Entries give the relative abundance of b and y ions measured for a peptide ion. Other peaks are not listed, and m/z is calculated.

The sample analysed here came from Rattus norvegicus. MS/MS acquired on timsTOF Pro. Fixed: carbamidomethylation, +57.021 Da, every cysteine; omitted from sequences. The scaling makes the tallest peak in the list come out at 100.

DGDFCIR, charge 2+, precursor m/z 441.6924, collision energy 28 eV
	595.302 / 100 y4
	710.329 / 53 y5
	435.151 / 41 b4
	448.234 / 39 y3
	767.350 / 39 y6
	288.203 / 35 y2
	595.182 / 24 b5
	288.083 / 23 b3
	708.266 / 23 b6

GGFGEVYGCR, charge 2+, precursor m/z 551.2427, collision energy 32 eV
	840.367 / 100 y7
	555.234 / 69 y4
	392.171 / 60 y3
	547.251 / 46 b6
	783.345 / 44 y6
	654.303 / 40 y5
	448.183 / 37 b5

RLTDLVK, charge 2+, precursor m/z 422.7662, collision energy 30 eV
	486.267 / 100 b4
	599.351 / 50 b5
	698.420 / 21 b6
	688.424 / 20 y6
	270.192 / 18 b2
	575.340 / 17 y5
	246.181 / 15 y2
	371.240 / 10 b3
	359.265 / 10 y3

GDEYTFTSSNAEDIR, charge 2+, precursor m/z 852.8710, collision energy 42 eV
	1139.533 / 100 y10
	891.417 / 95 y8
	288.203 / 84 y2
	566.209 / 81 b5
	465.162 / 71 b4
	713.278 / 71 b6
	901.357 / 65 b8
	717.353 / 64 y6
	804.385 / 55 y7
	532.273 / 53 y4
	302.098 / 45 b3
	992.464 / 38 y9
	814.325 / 36 b7
	603.310 / 36 y5
	1240.580 / 22 y11

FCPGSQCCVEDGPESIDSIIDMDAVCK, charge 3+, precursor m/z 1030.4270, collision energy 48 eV
	951.427 / 100 y8
	477.249 / 96 y4
	723.316 / 66 y6
	1340.470 / 55 b11
	1207.005 / 38 y21(2+)
	1225.443 / 37 b10
	1391.587 / 37 y25(2+)
	1266.570 / 34 y11
	838.343 / 31 y7
	1397.492 / 31 b12
	837.302 / 30 b7
	846.895 / 30 y15(2+)
	1064.511 / 28 y9
	677.271 / 27 b6
	1151.543 / 27 y10
	592.276 / 27 y5
	405.159 / 21 b3
	1494.545 / 21 b13
	1096.401 / 20 b9
	997.332 / 6 b8
	406.212 / 5 y3

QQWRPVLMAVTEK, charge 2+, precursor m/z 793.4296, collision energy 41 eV
	377.203 / 100 y3
	276.155 / 86 y2
	908.510 / 77 b7
	1110.588 / 69 b9
	1329.735 / 68 y11
	696.358 / 66 b5
	987.554 / 64 y9
	1039.551 / 61 b8
	476.271 / 58 y4
	1439.746 / 58 b12
	443.204 / 57 b3
	795.426 / 53 b6
	547.309 / 52 y5
	599.305 / 52 b4
	890.502 / 50 y8
	1209.656 / 37 b10
	678.349 / 34 y6